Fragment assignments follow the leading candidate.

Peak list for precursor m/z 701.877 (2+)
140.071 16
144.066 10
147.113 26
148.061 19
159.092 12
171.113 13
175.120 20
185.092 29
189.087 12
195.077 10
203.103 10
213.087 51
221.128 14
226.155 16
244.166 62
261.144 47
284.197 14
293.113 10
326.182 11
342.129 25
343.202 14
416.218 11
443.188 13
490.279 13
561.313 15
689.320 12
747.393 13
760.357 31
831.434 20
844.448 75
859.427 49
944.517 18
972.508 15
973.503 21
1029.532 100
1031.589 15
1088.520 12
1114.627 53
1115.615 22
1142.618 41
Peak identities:
mz,ion
148.061,y1
261.144,y2
284.197,int(AVL)
689.320,b7
760.357,b8
831.434,a9
859.427,b9
944.517,a10
972.508,b10
1029.532,b11
1114.627,a12
1142.618,b12
ID: ASGRTSEAVLGLLE
Reliability: 0.99
Could also be: none found
Calculated mass: 1401.7464 Da | Cleavages seen: 7 of 13 | Protein's organism: Equus caballus | Observed mass: 1401.739 Da | Residues whose order the peaks leave open: A1-E7

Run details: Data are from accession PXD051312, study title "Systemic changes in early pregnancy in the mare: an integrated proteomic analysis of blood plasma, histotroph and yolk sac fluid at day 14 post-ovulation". Material from Equus caballus was analysed. Protease: trypsin. The peptide ions were fragmented by HCD.